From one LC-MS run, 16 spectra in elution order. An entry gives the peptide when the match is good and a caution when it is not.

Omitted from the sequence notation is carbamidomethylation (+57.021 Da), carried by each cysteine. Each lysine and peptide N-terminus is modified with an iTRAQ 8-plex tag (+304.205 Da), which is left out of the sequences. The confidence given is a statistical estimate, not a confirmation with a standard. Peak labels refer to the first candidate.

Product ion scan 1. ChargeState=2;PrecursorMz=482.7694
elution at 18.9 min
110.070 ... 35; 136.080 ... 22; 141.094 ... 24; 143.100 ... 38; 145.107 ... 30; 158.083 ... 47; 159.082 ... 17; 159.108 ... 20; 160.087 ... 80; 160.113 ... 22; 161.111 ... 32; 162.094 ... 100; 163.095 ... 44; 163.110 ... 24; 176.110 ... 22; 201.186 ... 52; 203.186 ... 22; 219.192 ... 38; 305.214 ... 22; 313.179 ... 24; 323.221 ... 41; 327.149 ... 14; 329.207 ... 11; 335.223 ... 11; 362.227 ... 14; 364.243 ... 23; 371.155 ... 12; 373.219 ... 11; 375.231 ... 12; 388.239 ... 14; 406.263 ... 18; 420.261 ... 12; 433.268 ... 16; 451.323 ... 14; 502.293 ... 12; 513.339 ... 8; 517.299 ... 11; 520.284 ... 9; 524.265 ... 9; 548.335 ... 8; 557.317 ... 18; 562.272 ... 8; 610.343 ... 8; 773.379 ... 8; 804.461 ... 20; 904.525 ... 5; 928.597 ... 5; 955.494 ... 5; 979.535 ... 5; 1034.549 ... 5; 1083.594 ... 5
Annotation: no ion series assigned
ID: unknown

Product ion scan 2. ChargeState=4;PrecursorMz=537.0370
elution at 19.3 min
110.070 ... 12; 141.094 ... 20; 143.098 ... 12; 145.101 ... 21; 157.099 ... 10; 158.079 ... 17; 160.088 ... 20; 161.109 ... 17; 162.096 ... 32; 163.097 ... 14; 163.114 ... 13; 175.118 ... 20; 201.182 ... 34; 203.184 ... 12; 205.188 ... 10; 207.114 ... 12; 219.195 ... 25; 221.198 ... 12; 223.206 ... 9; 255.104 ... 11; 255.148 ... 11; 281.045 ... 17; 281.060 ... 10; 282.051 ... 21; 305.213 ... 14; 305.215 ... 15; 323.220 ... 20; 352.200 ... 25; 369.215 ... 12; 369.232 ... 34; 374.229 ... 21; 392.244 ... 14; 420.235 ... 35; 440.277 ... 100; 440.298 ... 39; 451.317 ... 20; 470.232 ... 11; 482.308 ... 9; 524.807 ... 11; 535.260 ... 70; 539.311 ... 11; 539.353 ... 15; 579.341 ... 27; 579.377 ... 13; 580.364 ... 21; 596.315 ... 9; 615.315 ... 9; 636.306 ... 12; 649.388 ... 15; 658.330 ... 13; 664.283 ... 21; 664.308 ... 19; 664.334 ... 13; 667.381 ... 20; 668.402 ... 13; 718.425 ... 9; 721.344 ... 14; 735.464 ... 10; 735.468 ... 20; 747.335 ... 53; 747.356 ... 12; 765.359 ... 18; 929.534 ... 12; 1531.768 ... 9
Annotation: 175.12 = y(1), 255.15 = y(2)-NH3, 305.21 = cleaved tag, 352.20 = y(3)-NH3, 392.24 = b(1), 482.31 = y(4), 539.31 = b(2), 718.43 = y(6)-NH3, 735.46 = y(6)
ID: SFGTEDRPTDRPIPPR, probability 85%
Mods: only the fixed ones
Elemental formula: C86[13C]7H149N28[15N]O29

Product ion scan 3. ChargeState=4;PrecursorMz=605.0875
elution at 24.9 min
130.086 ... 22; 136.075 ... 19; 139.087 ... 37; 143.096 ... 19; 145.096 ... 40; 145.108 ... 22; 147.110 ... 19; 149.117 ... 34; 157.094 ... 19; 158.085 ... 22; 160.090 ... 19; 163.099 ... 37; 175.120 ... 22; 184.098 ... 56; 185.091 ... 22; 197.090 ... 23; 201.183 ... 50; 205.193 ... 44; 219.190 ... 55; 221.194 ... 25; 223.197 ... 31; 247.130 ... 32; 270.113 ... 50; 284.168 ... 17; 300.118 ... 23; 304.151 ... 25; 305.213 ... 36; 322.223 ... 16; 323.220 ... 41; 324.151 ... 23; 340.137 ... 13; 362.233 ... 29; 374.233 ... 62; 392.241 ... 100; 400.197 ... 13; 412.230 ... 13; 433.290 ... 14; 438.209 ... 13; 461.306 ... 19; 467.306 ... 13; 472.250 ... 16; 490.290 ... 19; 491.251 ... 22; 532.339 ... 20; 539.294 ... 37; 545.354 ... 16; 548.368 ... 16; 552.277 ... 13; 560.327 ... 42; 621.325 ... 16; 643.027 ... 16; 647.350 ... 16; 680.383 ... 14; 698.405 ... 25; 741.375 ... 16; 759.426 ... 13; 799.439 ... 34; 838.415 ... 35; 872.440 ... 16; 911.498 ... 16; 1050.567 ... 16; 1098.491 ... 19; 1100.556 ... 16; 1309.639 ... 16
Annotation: no ion series assigned
ID: no reliable match

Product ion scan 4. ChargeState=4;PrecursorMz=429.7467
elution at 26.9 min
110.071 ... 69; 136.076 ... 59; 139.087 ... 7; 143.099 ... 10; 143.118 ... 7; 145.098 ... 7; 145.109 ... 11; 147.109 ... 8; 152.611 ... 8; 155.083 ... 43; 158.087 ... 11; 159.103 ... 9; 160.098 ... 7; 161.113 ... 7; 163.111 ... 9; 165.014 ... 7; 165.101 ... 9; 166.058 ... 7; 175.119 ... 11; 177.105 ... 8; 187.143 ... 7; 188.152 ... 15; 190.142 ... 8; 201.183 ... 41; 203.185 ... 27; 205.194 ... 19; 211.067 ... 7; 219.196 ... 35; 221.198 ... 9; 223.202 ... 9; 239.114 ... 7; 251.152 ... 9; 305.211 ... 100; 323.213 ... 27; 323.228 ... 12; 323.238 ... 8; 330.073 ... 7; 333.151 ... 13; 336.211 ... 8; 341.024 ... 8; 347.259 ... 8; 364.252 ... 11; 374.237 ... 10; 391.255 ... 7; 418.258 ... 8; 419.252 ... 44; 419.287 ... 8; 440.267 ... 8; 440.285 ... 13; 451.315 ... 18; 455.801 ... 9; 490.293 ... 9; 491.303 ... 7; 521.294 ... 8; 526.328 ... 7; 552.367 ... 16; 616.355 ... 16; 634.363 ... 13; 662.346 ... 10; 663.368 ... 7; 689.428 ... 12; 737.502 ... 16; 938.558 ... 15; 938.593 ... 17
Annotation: 110.07 = imm H, 136.08 = imm Y, 305.21 = cleaved tag, 336.21 = y(3)-H2O++, 391.26 = a(1), 419.25 = b(1), 451.32 = y(1), 552.37 = y(2), 689.43 = y(3)
ID: NYGFQIHTK, probability 40%

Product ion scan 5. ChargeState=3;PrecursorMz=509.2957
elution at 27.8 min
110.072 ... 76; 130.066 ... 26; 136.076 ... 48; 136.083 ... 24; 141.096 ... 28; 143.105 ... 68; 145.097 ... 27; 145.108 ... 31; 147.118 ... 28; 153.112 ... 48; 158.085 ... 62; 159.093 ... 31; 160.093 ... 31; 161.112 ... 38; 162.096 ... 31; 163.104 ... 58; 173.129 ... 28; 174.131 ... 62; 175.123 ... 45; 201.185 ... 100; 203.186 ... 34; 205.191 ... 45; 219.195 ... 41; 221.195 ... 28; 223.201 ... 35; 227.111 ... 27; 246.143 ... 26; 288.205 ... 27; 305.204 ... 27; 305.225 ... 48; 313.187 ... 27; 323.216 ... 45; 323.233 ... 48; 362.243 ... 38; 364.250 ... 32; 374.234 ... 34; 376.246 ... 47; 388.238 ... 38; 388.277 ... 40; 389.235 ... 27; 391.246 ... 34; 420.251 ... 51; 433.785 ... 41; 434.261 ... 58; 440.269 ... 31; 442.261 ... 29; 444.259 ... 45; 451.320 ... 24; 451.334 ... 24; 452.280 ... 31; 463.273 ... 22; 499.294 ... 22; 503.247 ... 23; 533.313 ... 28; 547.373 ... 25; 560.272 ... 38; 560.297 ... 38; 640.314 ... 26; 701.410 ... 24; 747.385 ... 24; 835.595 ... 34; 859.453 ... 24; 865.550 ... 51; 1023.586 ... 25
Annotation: no ion series assigned
ID: not identified

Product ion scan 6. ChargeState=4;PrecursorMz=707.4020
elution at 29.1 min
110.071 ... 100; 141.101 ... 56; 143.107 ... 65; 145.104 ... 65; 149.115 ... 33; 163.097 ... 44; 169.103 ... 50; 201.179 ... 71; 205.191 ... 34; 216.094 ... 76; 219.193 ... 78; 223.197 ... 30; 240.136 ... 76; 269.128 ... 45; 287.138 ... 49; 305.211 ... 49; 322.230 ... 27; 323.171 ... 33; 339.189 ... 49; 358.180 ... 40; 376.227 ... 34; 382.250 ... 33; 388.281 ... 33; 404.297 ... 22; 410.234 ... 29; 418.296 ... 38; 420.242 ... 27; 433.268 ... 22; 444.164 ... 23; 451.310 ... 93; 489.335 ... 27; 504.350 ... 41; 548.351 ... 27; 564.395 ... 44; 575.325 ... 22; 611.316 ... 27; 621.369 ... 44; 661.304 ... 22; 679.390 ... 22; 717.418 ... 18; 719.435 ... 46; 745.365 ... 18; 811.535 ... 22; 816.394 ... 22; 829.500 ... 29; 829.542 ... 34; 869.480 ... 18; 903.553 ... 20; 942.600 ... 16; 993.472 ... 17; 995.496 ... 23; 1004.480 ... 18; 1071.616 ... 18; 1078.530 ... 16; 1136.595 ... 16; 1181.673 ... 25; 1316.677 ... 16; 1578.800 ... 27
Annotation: no ion series assigned
ID: unknown

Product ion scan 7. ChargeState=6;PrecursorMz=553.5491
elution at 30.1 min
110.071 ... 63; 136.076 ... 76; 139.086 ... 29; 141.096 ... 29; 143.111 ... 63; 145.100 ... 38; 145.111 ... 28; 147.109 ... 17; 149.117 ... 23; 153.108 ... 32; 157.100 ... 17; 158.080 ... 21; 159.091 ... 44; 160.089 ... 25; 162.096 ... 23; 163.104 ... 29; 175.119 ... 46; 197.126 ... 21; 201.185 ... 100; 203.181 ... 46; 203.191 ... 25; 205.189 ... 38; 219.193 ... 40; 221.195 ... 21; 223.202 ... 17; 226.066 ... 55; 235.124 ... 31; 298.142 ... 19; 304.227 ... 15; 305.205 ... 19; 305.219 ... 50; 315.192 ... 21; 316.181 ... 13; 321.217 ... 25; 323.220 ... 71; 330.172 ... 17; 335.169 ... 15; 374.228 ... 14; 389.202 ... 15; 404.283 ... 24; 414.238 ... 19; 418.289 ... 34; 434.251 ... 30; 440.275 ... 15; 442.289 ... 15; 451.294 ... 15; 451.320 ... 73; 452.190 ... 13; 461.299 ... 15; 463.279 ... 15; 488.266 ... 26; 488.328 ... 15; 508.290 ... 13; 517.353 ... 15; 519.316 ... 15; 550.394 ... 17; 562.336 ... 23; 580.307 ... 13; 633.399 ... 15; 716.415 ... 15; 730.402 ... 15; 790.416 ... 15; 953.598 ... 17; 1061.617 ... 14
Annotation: no ion series assigned
ID: unidentified

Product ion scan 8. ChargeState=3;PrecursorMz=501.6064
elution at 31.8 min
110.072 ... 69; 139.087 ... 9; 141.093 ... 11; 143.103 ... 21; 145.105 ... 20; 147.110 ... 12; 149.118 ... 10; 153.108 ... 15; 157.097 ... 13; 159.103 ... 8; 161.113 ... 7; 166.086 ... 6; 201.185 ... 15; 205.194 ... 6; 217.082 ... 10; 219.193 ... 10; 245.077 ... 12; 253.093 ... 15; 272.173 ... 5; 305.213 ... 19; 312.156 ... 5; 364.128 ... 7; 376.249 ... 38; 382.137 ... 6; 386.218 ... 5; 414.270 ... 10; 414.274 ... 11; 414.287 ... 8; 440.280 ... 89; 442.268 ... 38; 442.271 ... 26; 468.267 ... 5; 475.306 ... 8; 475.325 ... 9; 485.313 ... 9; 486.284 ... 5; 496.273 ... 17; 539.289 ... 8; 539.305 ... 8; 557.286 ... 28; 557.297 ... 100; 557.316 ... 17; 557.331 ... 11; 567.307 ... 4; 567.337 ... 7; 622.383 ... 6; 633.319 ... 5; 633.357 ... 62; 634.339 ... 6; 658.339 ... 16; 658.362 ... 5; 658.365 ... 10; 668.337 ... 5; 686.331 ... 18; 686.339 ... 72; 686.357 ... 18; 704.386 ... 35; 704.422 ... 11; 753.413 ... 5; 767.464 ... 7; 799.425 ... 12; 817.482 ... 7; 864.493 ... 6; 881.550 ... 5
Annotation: no ion series assigned
ID: none found

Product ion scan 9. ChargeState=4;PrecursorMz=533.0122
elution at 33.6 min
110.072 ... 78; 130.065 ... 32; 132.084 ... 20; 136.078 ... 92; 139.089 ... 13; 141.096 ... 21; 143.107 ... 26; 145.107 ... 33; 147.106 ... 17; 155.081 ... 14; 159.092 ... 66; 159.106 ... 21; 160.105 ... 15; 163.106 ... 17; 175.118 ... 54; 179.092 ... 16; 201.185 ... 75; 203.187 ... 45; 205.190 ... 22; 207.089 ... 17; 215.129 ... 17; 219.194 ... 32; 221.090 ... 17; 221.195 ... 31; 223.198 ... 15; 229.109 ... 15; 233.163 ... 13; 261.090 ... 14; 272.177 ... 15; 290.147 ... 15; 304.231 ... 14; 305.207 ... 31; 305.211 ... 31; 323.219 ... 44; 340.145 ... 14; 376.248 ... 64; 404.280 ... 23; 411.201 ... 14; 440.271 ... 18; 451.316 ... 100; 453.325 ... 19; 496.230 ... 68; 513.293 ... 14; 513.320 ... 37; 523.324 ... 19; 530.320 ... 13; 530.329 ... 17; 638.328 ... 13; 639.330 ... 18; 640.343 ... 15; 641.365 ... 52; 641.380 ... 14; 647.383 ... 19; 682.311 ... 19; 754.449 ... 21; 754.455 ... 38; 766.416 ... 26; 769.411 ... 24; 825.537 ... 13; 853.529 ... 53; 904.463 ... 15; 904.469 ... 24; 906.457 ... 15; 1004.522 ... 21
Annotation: no ion series assigned
ID: unidentified

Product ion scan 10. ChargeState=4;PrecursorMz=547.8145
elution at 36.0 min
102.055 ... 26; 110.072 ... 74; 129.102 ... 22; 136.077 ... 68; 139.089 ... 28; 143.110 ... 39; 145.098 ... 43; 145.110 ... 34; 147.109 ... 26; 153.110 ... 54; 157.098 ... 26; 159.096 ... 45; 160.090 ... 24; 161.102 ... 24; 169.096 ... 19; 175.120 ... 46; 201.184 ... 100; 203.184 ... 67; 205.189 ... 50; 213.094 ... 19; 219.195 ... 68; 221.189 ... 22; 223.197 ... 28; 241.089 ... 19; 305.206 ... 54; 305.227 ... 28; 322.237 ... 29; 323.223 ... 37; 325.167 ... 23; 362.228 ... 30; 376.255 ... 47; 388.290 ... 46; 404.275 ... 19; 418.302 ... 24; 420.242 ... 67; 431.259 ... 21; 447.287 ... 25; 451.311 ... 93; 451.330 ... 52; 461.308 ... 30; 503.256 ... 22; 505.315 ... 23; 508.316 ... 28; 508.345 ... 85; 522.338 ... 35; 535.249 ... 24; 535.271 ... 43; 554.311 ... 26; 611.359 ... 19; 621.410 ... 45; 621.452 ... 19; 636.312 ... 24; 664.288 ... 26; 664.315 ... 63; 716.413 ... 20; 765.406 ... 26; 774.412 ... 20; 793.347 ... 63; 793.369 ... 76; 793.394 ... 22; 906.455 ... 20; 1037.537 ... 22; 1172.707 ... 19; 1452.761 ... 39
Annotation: no ion series assigned
ID: unidentified

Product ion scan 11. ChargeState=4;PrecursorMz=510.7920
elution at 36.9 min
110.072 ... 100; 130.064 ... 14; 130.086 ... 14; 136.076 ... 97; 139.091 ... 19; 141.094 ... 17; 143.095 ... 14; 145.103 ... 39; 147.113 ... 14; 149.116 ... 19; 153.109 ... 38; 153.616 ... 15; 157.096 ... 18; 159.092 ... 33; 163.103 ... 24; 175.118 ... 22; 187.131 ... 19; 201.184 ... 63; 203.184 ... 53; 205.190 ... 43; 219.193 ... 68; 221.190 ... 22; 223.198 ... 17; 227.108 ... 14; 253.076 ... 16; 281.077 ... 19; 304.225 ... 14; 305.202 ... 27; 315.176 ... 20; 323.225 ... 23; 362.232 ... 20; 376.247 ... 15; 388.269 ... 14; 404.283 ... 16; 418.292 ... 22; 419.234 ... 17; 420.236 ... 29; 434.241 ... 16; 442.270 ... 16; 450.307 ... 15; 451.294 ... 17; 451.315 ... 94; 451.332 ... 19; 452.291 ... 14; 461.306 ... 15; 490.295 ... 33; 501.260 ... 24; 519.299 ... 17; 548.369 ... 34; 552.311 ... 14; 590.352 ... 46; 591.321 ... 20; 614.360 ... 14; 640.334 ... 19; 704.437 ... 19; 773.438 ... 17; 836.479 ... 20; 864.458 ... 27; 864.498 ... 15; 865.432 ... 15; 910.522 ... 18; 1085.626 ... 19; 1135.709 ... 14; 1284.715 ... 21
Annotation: 110.07 = imm H, 136.08 = imm Y, 376.25 = b(1), 451.32 = y(1), 490.30 = b(3), 501.26 = b(7)++, 704.44 = b(5), 864.46 = b(6), 1284.72 = b(10)
ID: AGGTLCHILGAAYK, probability 45%

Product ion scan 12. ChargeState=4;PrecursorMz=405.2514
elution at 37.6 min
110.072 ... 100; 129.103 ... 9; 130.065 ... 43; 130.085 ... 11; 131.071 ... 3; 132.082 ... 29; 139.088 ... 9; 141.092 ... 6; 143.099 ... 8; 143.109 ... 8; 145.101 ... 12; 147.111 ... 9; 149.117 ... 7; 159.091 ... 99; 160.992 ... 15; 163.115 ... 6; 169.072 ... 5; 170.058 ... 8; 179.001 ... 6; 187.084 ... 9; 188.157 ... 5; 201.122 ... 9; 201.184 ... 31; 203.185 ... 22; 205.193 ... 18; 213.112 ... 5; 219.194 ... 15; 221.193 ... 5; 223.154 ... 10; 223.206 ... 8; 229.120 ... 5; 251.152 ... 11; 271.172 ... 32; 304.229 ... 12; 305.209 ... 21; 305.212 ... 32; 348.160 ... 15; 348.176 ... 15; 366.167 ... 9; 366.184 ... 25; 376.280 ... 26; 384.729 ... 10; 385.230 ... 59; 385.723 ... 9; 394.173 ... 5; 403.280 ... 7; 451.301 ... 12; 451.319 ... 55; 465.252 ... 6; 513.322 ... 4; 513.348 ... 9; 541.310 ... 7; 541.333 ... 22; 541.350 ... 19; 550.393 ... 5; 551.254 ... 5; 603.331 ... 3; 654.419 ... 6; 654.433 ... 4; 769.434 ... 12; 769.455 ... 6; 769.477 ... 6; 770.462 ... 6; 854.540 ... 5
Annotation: 110.07 = imm H, 159.09 = imm W, 201.12 = int(LD-CO), 223.15 = int(HL-CO), 229.12 = int(LD), 251.15 = int(HL), 271.17 = b(2)++, 305.21 = cleaved tag, 376.28 = a(1), 385.23 = b(4)++, 451.32 = y(1), 513.35 = a(2), 541.33 = b(2), 550.39 = y(2), 654.42 = b(3), 769.46 = b(4)
ID: VHLDLWVK, probability 50%

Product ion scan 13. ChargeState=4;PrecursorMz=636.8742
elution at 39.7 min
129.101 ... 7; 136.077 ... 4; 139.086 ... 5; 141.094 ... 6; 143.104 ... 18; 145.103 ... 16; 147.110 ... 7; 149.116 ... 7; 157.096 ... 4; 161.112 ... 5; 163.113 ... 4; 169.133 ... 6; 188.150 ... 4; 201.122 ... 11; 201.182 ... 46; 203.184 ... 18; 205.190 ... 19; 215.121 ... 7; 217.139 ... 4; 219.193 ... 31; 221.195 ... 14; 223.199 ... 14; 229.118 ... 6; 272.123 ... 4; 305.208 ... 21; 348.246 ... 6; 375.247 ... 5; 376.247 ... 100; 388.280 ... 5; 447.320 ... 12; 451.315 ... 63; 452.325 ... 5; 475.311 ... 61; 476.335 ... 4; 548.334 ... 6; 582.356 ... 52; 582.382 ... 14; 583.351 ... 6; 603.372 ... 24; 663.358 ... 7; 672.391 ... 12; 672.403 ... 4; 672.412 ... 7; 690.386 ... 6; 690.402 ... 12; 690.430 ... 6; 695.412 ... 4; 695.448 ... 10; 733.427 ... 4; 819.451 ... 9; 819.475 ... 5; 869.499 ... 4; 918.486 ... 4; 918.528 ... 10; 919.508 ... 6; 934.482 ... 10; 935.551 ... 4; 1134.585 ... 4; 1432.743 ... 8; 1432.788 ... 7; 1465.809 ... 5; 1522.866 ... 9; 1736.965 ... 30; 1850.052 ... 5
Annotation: 129.10 = int(GV-CO), 157.10 = int(GV), 201.12 = int(SL), 229.12 = int(LD), 272.12 = int(GVD), 305.21 = cleaved tag, 348.25 = a(1), 376.25 = b(1), 447.32 = a(2), 451.32 = y(1), 475.31 = b(2), 548.33 = int(DK), 582.36 = y(2), 603.37 = b(3), 672.40 = b(4)-H2O, 690.40 = b(4), 695.45 = y(3)
ID: AVQSLDKNGVDLLMK selected as M+1, probability 90%
Mods: only the fixed ones
Elemental formula: C91[13C]21H195N28[15N]3O32S

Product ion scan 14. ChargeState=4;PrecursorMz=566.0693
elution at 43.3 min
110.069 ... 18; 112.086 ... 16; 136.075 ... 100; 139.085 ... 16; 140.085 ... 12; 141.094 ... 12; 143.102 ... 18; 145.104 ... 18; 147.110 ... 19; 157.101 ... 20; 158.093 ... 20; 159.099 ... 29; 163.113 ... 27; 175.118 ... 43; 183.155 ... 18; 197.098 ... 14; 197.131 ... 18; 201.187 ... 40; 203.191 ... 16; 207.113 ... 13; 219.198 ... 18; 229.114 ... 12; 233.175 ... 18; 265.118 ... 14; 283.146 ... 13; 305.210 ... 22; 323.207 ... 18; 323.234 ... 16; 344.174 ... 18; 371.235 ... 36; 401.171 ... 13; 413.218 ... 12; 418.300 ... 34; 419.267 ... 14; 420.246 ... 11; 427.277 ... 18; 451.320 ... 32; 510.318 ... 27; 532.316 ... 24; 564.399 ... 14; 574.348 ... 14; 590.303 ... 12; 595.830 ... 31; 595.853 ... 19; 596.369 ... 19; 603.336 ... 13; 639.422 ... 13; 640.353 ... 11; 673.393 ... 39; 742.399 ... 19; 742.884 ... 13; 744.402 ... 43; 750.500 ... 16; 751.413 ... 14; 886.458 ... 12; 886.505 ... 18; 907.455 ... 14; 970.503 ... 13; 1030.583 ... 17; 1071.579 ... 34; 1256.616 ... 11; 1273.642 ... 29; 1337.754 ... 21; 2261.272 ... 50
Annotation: 112.09 = imm R-NH3, 136.08 = imm Y, 158.09 = y(1)-NH3, 175.12 = y(1), 371.24 = y(3), 418.30 = b(1), 510.32 = y(4)-NH3, 595.85 = b(8)++, 673.39 = y(5)-NH3, 742.40 = y(12)++, 744.40 = y(6)-NH3, 1071.58 = y(8), 1256.62 = y(10)-NH3, 1273.64 = y(10), 1337.75 = b(9), 2261.27 = p
ID: LFGRPLSDFYAYRPVR, probability 85%
Mods: only the fixed ones
Elemental formula: C100[13C]7H161N28[15N]O25

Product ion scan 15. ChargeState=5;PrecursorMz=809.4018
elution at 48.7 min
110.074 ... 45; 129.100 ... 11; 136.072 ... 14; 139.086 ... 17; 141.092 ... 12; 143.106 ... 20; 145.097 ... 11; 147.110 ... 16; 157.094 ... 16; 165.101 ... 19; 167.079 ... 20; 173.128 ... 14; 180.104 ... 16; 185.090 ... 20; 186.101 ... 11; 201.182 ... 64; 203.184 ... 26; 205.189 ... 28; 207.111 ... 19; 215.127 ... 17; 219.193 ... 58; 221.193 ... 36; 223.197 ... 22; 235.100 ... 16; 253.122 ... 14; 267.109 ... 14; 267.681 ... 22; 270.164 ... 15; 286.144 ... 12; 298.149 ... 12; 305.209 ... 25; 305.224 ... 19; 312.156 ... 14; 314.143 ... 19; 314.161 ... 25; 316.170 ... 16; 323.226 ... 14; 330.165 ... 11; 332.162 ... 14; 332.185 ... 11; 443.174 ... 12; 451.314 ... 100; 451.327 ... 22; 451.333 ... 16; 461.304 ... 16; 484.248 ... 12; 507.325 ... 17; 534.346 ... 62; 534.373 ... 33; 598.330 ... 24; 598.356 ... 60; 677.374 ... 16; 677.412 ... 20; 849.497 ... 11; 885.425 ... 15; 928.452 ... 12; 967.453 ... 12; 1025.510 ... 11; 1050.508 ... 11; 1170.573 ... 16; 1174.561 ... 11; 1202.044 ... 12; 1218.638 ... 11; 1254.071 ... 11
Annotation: no ion series assigned
ID: none found

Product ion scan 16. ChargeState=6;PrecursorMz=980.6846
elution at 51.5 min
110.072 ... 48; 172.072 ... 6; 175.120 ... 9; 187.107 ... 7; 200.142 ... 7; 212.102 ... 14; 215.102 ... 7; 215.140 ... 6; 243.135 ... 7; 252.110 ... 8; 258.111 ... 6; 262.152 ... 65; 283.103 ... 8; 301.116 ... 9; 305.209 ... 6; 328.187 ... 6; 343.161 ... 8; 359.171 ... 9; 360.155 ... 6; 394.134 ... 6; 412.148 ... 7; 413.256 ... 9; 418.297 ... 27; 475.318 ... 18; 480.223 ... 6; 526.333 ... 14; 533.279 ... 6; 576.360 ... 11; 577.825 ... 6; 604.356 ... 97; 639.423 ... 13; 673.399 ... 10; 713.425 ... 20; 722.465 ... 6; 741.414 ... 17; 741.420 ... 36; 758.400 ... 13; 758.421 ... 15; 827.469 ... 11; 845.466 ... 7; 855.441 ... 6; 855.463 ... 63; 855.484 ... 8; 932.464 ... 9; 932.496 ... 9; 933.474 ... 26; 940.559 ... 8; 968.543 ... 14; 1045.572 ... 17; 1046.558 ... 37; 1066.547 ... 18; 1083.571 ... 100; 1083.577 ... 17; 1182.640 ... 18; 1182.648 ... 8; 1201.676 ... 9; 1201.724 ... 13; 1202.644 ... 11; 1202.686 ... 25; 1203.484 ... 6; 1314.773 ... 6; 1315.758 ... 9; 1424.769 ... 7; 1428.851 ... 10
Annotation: no ion series assigned
ID: none found

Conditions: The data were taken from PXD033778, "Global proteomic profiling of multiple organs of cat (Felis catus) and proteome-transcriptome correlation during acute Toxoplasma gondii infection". Organism of origin: Felis catus. Experimental condition: time: 7 days post-infection. Protease used: trypsin. The instrument was TripleTOF 5600.